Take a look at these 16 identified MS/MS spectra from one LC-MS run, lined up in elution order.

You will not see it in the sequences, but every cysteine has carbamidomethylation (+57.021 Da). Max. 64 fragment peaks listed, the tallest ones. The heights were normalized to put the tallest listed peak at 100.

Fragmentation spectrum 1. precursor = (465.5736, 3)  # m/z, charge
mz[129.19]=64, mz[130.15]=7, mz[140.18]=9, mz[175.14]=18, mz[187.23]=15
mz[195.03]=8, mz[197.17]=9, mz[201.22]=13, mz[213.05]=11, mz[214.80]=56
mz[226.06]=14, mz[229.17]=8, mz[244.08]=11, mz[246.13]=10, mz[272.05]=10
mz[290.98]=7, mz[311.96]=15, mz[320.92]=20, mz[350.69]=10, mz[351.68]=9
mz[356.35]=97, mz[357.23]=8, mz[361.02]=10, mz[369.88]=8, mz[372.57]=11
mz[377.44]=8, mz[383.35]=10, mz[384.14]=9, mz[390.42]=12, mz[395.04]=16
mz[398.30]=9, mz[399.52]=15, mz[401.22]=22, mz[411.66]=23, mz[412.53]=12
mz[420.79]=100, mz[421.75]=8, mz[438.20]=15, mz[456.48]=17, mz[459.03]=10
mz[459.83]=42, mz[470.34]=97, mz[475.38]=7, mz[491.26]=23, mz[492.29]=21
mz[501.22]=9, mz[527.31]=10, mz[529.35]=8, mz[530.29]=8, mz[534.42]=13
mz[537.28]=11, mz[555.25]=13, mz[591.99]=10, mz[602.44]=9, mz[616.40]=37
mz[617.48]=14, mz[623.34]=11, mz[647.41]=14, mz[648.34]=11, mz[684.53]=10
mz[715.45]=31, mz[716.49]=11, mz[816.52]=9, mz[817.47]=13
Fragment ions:
420.79 y7++
356.35 y6++
470.34 y8++
214.80 y3++
459.83 parent-H2O+++
320.92 y5++
175.14 y1
438.20 b4-H2O
534.42 y9++
555.25 b5
213.05 b2
623.34 y5-NH3
537.28 b5-H2O
591.99 y10++
272.05 y2
195.03 b2-H2O
475.38 b9-H2O++
Call: [Gln->pyro-Glu]-QTDKVEAPDRPR, 99%
Intensity explained: 45%; Cleavages seen: 9 of 11; Observed mass: 1393.699 Da

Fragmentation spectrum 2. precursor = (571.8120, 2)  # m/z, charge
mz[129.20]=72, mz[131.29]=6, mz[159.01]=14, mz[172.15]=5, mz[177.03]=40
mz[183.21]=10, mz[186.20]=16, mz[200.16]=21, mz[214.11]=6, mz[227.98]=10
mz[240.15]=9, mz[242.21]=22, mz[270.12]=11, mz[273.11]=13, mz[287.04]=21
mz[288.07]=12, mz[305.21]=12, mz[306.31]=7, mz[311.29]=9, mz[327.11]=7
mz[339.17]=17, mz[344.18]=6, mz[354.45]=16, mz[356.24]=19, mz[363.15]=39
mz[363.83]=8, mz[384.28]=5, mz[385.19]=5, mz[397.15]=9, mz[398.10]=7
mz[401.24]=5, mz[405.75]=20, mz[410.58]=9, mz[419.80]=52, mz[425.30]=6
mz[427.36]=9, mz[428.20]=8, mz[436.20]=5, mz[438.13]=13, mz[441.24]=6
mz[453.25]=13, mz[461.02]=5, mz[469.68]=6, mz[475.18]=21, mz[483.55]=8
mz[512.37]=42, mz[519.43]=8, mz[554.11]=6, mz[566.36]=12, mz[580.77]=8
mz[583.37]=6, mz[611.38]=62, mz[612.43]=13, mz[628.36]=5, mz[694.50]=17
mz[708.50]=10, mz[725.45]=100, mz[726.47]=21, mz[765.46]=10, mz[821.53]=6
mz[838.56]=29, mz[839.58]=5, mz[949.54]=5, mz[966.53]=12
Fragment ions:
725.45 b8
611.38 b7
419.80 b9++
512.37 b6
177.03 y2
363.15 b8++
838.56 b9
726.47 b8 M+1
159.01 y2-H2O
612.43 b7 M+1
273.11 b3
966.53 b10
305.21 y3
708.50 b8-NH3
519.43 b11++ or y11-H2O++
821.53 b9-NH3
583.37 a7
441.24 b5
839.58 b9 M+1
949.54 b10-NH3
401.24 y4-NH3
Call: SGKPAAVNLQAS, 99%
Intensity explained: 49%; Cleavages seen: 7 of 11; Observed mass: 1141.609 Da

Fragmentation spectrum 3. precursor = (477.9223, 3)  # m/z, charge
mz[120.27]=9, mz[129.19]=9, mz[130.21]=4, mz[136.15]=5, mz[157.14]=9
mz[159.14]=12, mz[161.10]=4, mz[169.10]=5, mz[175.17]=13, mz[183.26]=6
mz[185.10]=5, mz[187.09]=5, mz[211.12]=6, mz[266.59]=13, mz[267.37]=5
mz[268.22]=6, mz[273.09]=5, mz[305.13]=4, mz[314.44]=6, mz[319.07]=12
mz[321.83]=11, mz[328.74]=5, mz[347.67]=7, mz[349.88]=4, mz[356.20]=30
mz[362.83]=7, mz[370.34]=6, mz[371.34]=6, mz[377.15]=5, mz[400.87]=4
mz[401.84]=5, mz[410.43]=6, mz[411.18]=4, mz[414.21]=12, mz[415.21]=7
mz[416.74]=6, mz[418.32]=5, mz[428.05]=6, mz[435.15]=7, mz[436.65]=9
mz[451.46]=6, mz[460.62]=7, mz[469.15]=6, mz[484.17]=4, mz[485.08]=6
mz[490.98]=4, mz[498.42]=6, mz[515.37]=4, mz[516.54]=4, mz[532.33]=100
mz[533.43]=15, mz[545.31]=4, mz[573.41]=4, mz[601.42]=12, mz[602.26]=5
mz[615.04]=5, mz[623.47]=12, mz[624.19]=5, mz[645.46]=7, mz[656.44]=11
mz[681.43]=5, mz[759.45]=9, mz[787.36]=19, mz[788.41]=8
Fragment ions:
532.33 y4
787.36 b7
533.43 y4 M+1
266.59 y4++
175.17 y1
623.47 y10++
159.14 a2
656.44 b6
157.14 y1-H2O
120.27 F immonium
759.45 y6-NH3
788.41 b7 M+1
645.46 y5
328.74 b6++
187.09 b2
169.10 b2-H2O
305.13 y2-NH3
Call: ADQRGQMLPLFR, 99%
Intensity explained: 45%; Cleavages seen: 5 of 11; Observed mass: 1430.745 Da

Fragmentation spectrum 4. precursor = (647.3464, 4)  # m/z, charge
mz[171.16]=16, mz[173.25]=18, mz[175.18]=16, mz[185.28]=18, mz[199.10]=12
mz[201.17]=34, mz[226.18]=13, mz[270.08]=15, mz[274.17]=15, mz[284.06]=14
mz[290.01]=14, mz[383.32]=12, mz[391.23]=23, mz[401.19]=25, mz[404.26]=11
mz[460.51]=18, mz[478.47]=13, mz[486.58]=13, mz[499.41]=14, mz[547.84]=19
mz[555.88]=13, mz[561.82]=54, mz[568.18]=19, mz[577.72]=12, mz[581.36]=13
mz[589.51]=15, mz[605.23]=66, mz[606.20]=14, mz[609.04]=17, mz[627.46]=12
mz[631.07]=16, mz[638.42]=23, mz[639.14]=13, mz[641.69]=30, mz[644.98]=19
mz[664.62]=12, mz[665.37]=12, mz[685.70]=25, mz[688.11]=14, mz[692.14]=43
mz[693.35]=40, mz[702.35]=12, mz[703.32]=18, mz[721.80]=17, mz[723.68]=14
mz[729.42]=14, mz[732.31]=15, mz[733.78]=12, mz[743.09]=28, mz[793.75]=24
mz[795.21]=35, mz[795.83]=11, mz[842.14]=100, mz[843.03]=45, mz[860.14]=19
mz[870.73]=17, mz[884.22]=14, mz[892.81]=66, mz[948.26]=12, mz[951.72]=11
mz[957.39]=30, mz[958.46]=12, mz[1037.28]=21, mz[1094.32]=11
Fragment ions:
842.14 y16++
892.81 y17++ or b17++
561.82 y16+++
692.14 y19+++
201.17 b2
957.39 y18++
743.09 y14++
401.19 b4
793.75 y15++
1037.28 y19++
175.18 y1
274.17 a3
284.06 b3-H2O
702.35 y6
383.32 b4-H2O
Call: ISTVLCETPTVVAGHAFTTGQIKR, 90%
Intensity explained: 36%; Cleavages seen: 9 of 23; Observed mass: 2585.356 Da

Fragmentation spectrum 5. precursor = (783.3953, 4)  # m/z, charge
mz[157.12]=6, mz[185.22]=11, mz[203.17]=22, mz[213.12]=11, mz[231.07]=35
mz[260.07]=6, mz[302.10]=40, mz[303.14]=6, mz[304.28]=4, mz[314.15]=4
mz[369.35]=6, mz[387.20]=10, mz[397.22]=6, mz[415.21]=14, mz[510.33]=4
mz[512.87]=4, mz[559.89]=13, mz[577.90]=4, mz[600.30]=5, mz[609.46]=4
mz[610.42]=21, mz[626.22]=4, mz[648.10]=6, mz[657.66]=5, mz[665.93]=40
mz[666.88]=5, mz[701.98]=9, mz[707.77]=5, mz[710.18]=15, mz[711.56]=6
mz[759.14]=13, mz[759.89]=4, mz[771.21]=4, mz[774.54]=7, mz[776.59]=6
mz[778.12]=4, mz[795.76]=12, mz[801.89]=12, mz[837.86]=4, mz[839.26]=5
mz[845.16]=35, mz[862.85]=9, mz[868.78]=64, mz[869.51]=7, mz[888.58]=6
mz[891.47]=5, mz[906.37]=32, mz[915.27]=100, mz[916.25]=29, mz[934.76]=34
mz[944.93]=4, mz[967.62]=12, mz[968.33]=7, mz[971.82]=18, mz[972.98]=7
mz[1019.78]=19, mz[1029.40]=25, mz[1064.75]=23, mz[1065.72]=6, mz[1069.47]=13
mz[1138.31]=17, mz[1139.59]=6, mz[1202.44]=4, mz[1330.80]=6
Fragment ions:
915.27 y16++
868.78 y23+++
302.10 b3
665.93 y11++
231.07 b2
845.16 y22+++
906.37 y24+++
1029.40 y18++
1064.75 y19++
203.17 a2
610.42 y16+++
971.82 y17++
1138.31 y20++
710.18 y19+++ or b7-H2O
415.21 b4
559.89 y9++
759.14 y20+++
967.62 y26+++
801.89 y21+++
213.12 b2-H2O
387.20 a4
397.22 b4-H2O
1330.80 y11
157.12 y1-H2O
648.10 y17+++
837.86 y14++
510.33 b5-H2O
Call: TEALLAEQFADIPGTKDPDSVTLREEER, 99%
Intensity explained: 68%; Cleavages seen: 14 of 27; Observed mass: 3129.552 Da

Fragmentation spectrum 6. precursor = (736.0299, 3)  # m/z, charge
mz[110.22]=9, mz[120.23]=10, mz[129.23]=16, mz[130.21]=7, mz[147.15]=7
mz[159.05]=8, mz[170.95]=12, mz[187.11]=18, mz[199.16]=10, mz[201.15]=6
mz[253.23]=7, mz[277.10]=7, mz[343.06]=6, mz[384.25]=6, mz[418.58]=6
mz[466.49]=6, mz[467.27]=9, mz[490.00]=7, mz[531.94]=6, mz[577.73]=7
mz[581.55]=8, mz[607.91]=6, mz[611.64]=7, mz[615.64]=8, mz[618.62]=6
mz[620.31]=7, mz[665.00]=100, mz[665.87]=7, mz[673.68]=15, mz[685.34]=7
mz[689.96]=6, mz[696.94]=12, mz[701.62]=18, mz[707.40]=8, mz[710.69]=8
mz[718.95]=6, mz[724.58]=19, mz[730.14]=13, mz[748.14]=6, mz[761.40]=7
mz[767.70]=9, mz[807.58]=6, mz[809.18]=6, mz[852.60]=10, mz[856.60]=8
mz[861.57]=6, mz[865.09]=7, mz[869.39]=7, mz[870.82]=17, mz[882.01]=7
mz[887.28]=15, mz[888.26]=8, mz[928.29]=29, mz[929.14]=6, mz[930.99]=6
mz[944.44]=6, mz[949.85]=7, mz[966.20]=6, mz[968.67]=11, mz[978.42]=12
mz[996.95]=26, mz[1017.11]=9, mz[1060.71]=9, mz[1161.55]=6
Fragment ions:
665.00 y16+++
928.29 y15++
996.95 y16++
187.11 a2
870.82 y14++
129.23 y1-H2O
887.28 y7
730.14 parent-H2O+++
120.23 F immonium
110.22 H immonium
767.70 b13++
467.27 b4
615.64 y10++
888.26 y7 M+1
147.15 y1
761.40 y12++
869.39 y7-H2O
685.34 b6
966.20 b16++
Call: TLHDAFYETLKDVYYAEK, 99%
Intensity explained: 47%; Cleavages seen: 9 of 17; Observed mass: 2205.068 Da

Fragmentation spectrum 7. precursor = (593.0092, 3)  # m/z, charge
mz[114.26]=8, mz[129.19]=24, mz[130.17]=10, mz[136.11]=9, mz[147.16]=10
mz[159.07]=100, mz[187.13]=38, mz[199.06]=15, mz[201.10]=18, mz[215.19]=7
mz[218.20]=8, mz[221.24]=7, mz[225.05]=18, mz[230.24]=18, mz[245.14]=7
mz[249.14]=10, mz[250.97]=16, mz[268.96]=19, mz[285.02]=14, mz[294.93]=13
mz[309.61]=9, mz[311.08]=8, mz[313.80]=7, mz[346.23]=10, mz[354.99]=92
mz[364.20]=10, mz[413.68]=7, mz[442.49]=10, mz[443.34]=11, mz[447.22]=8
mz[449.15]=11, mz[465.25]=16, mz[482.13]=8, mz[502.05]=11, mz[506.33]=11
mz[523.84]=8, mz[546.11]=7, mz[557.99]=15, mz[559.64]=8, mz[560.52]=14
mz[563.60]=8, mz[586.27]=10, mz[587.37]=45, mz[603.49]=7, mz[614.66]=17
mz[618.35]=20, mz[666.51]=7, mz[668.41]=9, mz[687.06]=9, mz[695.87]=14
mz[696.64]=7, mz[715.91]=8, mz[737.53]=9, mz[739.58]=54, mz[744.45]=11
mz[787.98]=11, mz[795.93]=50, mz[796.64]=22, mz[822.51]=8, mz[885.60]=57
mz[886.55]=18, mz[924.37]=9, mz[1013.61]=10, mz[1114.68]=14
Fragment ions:
159.07 a2
885.60 y8
739.58 y13++
795.93 y14++
587.37 parent-H2O+++
187.13 b2
129.19 y1-H2O
230.24 y4++
201.10 y2-NH3
886.55 y8 M+1
614.66 y11++
557.99 y10++
695.87 y12++
1114.68 y10
443.34 y8++
1013.61 y9
147.16 y1
136.11 Y immonium
687.06 y12-H2O++
218.20 y2
447.22 b8++
Call: SVLSYLTKPLTDQIAK, 99%
Intensity explained: 50%; Cleavages seen: 10 of 15; Observed mass: 1776.006 Da

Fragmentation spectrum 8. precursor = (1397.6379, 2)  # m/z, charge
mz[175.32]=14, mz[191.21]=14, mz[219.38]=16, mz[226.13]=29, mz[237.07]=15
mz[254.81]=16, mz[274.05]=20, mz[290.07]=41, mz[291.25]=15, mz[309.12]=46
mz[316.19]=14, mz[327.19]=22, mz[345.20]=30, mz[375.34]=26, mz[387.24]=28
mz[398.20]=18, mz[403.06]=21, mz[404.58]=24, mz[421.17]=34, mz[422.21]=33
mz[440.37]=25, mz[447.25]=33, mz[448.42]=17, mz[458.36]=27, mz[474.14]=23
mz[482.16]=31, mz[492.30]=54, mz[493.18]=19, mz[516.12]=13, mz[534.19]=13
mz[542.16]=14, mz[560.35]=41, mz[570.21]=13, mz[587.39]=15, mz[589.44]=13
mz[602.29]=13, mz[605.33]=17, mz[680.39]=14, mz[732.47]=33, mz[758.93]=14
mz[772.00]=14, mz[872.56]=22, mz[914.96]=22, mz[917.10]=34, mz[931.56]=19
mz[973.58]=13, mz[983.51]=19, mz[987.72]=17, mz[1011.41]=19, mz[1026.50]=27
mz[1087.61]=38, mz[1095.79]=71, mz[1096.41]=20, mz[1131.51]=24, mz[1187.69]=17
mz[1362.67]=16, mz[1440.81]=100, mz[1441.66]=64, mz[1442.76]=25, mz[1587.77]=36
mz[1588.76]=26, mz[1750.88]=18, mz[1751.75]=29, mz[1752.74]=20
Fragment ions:
1440.81 y12
1095.79 y19++
1441.66 y12 M+1
1587.77 y13
482.16 y4
387.24 b4
1026.50 b11-H2O
1588.76 y13 M+1
872.56 y7
931.56 b10
1750.88 y14
605.33 b6
587.39 b6-H2O
175.32 y1
316.19 b3
516.12 b5-H2O
534.19 b5
Call: ISDAFAPGATIYFPVEQDCTEGSYR, 99%
Intensity explained: 33%; Cleavages seen: 11 of 24; Observed mass: 2793.261 Da

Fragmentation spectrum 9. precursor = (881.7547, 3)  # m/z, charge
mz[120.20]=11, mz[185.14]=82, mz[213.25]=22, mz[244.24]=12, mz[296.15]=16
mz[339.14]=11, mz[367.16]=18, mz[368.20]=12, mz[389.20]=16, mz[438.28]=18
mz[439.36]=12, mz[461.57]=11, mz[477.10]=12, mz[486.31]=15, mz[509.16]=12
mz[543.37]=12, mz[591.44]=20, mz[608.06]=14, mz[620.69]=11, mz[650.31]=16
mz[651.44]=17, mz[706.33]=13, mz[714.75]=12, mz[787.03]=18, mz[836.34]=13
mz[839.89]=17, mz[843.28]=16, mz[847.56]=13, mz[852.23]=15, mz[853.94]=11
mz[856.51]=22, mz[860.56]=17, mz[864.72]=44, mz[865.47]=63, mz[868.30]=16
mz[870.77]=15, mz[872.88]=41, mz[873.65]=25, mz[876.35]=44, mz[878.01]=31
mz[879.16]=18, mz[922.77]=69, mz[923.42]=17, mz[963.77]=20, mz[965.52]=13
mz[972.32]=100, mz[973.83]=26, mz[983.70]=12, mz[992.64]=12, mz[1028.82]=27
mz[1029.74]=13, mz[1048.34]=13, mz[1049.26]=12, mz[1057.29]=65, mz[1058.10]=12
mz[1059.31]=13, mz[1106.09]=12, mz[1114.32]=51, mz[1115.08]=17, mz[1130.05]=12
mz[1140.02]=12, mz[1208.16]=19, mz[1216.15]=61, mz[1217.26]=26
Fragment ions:
972.32 y16++
185.14 a2
922.77 y15++
1057.29 y18++
1216.15 y21++
1114.32 y19++
864.72 y14++
1028.82 y17++
213.25 b2
591.44 y4
608.06 y9++
706.33 y5
836.34 y13++
543.37 y8++
120.20 F immonium
Call: VLGFNGLVDGWVGDETYDDYRPR, 99%
Intensity explained: 41%; Cleavages seen: 12 of 22; Observed mass: 2642.242 Da

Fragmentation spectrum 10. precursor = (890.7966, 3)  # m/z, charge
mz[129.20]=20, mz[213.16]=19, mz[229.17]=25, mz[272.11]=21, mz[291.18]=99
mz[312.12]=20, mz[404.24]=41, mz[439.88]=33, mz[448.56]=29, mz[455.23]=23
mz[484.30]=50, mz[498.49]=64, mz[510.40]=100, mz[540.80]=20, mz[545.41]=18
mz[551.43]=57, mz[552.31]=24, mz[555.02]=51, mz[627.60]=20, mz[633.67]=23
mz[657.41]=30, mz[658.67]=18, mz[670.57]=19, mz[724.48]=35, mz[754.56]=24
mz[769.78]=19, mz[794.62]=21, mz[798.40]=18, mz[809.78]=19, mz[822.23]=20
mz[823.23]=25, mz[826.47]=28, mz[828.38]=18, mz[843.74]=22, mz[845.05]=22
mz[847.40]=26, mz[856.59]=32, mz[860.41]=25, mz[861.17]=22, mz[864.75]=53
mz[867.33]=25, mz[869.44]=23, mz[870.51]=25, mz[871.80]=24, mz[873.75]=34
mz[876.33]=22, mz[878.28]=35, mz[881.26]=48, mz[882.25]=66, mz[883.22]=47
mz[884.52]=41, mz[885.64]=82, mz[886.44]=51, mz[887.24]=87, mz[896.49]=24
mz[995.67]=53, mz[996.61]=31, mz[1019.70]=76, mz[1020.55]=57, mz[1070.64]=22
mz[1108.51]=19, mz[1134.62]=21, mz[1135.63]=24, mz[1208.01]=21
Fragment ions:
510.40 y9++
291.18 y3
1019.70 y9
498.49 b10++
551.43 y5
1020.55 y9 M+1
995.67 b10
555.02 b11++
404.24 y4
724.48 b7
996.61 b10 M+1
826.47 b16++
552.31 y5 M+1
896.49 b9
794.62 y7
1134.62 y10
129.20 y1-H2O
Call: LGKDPNVTAVLVEEADPQGWFISGK, 90%
Intensity explained: 36%; Cleavages seen: 10 of 24; Observed mass: 2669.368 Da

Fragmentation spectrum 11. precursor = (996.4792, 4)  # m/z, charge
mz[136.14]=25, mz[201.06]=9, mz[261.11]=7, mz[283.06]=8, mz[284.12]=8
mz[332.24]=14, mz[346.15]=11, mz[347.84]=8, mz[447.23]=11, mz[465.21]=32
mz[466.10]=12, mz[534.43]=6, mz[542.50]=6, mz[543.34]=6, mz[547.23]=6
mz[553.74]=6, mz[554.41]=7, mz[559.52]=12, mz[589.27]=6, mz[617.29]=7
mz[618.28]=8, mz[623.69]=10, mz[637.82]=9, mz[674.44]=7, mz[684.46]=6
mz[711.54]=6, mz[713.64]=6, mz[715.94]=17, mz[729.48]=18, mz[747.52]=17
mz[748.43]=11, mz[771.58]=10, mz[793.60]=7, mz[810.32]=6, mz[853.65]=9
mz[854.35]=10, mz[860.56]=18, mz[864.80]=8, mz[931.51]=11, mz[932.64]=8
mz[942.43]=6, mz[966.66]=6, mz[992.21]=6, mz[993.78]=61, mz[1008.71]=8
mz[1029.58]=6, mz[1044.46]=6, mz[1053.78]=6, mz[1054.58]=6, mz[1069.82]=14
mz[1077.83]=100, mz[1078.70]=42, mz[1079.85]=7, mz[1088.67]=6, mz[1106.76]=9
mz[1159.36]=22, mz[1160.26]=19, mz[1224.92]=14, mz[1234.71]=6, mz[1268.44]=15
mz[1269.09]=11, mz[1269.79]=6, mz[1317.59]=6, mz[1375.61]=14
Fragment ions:
1077.83 y21++
993.78 y19++
465.21 b4
136.14 Y immonium
1159.36 y22++
729.48 b7-H2O
860.56 y7
747.52 b7
1268.44 y24++
1224.92 y23++
332.24 y3
1375.61 y26++
559.52 y5
466.10 b4 M+1
447.23 b4-H2O
346.15 b3-H2O
931.51 y8
1106.76 b10
201.06 b2
674.44 y6
1317.59 b13-H2O
542.50 y5-NH3
1044.46 y9
1234.71 b12
534.43 a5
992.21 parent-H2O++++
1088.67 b10-H2O
Call: VTYTPGQPYVGATLSMYPAPGSHGGMGNFIAWDNLQGK, 90%
Intensity explained: 58%; Cleavages seen: 16 of 37; Observed mass: 3981.888 Da

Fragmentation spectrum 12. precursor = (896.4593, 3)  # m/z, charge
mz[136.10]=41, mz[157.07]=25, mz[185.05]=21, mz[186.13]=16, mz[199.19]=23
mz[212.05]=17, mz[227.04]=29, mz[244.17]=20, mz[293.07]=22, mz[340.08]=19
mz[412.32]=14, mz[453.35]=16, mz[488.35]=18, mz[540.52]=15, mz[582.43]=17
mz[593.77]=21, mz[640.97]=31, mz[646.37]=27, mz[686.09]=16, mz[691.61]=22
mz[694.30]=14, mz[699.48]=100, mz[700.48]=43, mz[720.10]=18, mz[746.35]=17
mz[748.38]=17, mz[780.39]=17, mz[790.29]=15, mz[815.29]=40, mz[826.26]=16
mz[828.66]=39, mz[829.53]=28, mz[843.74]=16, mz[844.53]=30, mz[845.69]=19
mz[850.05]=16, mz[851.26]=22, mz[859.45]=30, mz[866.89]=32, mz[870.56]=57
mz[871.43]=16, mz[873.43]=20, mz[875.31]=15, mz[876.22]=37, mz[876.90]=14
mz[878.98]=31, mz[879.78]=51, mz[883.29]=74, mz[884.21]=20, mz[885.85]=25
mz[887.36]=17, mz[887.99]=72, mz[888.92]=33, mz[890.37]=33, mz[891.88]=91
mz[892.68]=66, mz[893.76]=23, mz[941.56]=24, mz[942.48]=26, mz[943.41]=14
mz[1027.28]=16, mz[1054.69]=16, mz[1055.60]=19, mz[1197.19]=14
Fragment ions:
699.48 y6
879.78 y15++
700.48 y6 M+1
136.10 Y immonium
828.66 y7
890.37 parent-H2O+++
640.97 y11++
227.04 y2-NH3
157.07 a2
941.56 y8
185.05 b2
244.17 y2
488.35 y4
1054.69 y9
Call: ALPSGQFEVVYESPELIEPNPFPK, 90%
Intensity explained: 27%; Cleavages seen: 9 of 23; Observed mass: 2686.356 Da

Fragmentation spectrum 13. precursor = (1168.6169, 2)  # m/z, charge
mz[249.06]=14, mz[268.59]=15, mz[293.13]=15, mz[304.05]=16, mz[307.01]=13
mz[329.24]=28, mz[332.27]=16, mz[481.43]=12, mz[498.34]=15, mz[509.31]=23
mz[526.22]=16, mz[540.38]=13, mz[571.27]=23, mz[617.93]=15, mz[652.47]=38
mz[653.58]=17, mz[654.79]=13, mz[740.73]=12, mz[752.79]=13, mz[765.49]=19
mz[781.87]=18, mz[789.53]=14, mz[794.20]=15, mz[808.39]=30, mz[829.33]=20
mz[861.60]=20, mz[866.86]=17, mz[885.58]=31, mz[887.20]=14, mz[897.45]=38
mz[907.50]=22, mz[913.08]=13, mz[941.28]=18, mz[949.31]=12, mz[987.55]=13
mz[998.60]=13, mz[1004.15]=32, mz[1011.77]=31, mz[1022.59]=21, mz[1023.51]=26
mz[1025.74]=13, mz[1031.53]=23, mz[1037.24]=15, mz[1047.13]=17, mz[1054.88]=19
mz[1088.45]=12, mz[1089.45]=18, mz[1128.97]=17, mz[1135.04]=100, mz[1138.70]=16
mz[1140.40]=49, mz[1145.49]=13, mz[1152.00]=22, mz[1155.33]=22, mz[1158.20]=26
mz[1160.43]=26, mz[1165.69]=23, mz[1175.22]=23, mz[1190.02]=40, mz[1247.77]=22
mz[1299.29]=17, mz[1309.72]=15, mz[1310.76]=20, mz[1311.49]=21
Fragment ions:
1140.40 y23++
897.45 b10-NH3
652.47 y6
329.24 y3
907.50 y9-H2O
1022.59 y10
653.58 y6 M+1
526.22 b7
498.34 a7
1309.72 y13
Call: GGPASGVFLQITADPSADLPIPGR, 90%
Intensity explained: 19%; Cleavages seen: 6 of 23; Observed mass: 2335.219 Da

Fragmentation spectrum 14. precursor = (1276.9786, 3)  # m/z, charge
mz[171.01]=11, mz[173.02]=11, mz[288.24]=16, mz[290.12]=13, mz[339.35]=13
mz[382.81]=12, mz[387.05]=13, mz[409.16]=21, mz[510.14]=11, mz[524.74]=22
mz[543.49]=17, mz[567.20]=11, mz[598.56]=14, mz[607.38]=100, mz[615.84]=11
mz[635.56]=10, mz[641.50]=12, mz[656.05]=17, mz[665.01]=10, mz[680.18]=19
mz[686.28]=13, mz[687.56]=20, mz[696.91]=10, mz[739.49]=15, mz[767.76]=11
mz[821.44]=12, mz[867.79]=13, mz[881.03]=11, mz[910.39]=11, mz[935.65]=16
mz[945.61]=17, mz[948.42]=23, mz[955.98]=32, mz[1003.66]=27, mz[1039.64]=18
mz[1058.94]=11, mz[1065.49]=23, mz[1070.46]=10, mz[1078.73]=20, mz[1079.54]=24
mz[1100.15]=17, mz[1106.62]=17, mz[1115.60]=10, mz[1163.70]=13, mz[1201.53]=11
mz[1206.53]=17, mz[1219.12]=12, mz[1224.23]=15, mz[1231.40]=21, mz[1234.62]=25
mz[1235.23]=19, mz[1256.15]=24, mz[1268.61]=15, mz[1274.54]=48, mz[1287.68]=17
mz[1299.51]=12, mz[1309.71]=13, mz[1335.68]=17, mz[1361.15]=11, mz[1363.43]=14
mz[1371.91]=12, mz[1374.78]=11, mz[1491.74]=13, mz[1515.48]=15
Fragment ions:
607.38 y5
1078.73 b11
687.56 y12++
935.65 y8
1163.70 y10
1491.74 b28++
1219.12 y21++
510.14 y4
173.02 b2
696.91 b14++
Call: TAALELATHGITVNCISPGYVWTPLVESQIPDTM[Oxidation]K, 90%
Intensity explained: 20%; Cleavages seen: 9 of 34; Observed mass: 3827.914 Da

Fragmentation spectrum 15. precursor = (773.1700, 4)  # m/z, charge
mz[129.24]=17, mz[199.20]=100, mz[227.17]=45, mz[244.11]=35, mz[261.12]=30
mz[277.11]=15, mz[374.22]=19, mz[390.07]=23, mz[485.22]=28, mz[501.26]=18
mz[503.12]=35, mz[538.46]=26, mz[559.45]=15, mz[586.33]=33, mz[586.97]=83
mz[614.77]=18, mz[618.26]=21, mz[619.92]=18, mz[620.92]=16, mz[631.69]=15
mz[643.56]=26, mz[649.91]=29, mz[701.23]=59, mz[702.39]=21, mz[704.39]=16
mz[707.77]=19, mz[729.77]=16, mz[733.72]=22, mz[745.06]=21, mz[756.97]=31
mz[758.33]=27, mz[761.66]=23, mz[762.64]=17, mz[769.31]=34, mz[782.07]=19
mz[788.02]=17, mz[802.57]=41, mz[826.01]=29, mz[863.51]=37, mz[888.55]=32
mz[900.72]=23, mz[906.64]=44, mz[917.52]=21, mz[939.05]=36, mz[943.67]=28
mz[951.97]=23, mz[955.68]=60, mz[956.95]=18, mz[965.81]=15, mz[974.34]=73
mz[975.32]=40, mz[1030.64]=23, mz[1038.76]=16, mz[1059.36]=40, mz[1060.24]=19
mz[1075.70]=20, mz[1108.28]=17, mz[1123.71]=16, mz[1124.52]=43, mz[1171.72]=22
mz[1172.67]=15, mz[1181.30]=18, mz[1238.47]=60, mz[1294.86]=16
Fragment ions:
199.20 a2
974.34 y18++
1238.47 b23++
701.23 y6
227.17 b2
802.57 y7
1059.36 y20++
863.51 y24+++
503.12 b4
244.11 y2
649.91 y18+++
485.22 y4
758.33 b14++
538.46 y10++
1030.64 y19++
951.97 b17++
702.39 y6 M+1
1075.70 y10
374.22 b3
788.02 y14++
1123.71 y21++
Call: ILM[Oxidation]ELDLEGIATSLKEEIATTTSELKPK, 99%
Intensity explained: 42%; Cleavages seen: 15 of 27; Observed mass: 3088.651 Da

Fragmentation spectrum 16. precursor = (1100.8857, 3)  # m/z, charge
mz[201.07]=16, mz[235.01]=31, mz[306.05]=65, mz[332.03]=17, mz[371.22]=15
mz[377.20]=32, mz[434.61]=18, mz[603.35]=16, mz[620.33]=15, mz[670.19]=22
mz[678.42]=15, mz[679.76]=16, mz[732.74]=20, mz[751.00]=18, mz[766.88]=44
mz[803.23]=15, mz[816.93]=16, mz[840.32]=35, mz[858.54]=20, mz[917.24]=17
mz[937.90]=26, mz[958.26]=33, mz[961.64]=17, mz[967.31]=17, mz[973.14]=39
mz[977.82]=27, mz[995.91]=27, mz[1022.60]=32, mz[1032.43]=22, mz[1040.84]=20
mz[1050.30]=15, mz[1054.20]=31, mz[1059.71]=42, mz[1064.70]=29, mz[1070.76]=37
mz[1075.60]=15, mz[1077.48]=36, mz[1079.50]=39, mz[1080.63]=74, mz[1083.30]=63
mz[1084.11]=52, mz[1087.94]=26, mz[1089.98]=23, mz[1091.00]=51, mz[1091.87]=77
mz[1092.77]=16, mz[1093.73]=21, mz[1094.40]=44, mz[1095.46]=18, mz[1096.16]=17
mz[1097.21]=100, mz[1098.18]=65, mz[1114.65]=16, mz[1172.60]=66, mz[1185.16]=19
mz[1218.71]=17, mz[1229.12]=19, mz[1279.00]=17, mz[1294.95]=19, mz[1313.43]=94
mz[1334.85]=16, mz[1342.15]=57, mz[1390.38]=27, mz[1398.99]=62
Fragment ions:
306.05 b3
1079.50 y21++
973.14 y19++
958.26 b10
377.20 b4
1022.60 y20++
235.01 b2
937.90 y18++
1032.43 y10
1229.12 y24++
961.64 y9
1218.71 y11
1114.65 y22++
201.07 y2-NH3
816.93 y15++
620.33 b6
371.22 y4-NH3
Call: SFAAENGPALDAIVAAVAEVDAWAKDNTDAVAK, 90%
Intensity explained: 22%; Cleavages seen: 15 of 32; Observed mass: 3299.635 Da

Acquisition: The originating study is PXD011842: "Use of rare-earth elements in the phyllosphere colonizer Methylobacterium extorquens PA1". The sample was sourced from Methylorubrum extorquens PA1. Proteins were cut into peptides with trypsin. Fragmentation: HCD; instrument: Orbitrap Fusion. Fragment tolerance: 0.5 m/z.